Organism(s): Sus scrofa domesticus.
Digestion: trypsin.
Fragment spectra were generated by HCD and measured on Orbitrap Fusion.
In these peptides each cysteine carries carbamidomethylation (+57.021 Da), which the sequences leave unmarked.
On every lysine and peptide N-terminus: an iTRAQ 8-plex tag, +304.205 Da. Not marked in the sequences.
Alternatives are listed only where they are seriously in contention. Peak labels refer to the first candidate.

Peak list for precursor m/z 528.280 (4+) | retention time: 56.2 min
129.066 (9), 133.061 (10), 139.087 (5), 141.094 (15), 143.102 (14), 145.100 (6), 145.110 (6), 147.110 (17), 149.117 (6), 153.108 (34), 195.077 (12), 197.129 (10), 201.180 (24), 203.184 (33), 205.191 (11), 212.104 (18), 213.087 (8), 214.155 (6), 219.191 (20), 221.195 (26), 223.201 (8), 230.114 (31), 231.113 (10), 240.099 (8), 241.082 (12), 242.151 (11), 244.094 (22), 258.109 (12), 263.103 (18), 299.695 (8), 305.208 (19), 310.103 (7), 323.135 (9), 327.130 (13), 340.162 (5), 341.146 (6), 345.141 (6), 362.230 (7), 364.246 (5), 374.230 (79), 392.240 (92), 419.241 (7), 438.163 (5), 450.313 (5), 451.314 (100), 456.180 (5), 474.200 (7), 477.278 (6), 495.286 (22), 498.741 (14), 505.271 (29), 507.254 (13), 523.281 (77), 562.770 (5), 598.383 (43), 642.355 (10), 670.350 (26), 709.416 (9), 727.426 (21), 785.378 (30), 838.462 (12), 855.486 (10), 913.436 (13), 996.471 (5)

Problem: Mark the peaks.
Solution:
int(QT-H2O)	212.10
int(QI-CO)	214.16
int(QT)	230.11
int(QE-H2O)	240.10
int(QI)	242.15
int(DQ)	244.09
int(QE)	258.11
int(FD)	263.10
y2^2+	299.70
int(DQT-H2O)	327.13
int(DQT)	345.14
a1	364.25
b1	392.24
y4-H2O^2+	419.24
y1	451.31
a2	495.29
b2-H2O	505.27
b2	523.28
y2	598.38
a3	642.36
b3	670.35
y3-H2O	709.42
y3	727.43
b4	785.38
y4-NH3	838.46
y4	855.49
b5	913.44
b6-H2O	996.47

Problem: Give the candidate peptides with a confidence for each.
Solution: SMFDQTQIQEFK
Est. probability: 99%

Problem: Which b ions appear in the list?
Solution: b1, b2, b3, b4 and b5.

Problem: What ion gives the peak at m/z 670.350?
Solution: Ion b3 is the peak at m/z 670.350: the first 3 residues (SMF), charge 1+.

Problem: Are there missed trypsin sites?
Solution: There are none.

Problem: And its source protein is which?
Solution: Myosin light chain 11 (MYL11, A0A5G2RLS9), residues 60 to 71 (not unique: other genes encoding it, 2).